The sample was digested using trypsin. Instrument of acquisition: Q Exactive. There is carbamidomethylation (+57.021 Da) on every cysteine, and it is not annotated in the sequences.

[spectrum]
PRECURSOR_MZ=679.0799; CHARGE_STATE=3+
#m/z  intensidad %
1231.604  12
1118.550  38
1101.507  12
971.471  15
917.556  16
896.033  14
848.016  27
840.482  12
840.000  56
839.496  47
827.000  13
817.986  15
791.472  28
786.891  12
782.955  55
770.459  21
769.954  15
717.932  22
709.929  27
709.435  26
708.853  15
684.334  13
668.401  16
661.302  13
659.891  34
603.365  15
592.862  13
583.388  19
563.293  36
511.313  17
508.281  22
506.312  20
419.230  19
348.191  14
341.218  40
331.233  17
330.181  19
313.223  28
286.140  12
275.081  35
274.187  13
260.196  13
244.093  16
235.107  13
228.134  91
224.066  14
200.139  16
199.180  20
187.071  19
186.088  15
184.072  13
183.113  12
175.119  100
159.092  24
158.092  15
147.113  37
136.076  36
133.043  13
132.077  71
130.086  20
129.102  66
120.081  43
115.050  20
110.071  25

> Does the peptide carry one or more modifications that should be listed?
None.

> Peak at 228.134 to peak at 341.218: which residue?
The gap amounts to 113.084; the matching residue is leucine or isoleucine (L/I) at residue mass 113.084.

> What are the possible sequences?
GGLILFVGTRPGQRPIVVR, 99%

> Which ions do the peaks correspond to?
175.119: y1; 228.134: b3; 840.000: y15-17(2+) M+1; 782.955: y14-17(2+); 839.496: y15-17(2+); 120.081: imm. F; 341.218: b4; 659.891: y12-17(2+); 791.472: y14(2+); 313.223: a4; 848.016: y15(2+); 717.932: y13(2+); 115.050: b2; 583.388: y5; 511.313: y9(2+); 668.401: y12(2+); 200.139: a3; 158.092: y1-17; 186.088: internal GQ; 896.033: y16-17(2+); 274.187: y2

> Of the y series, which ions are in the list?
y1, y2, y5, y9, y12, y13, y14 and y15.

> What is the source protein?
Small ribosomal subunit protein uS2m (mrp4, V5ILE0), residues 218 to 236.

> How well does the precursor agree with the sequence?
The computed m/z is 679.0811; the error is therefore -1.8 ppm.

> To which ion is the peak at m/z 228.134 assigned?
Peak m/z 228.134 -> b3: the first 3 residues (GGL), charge 1+.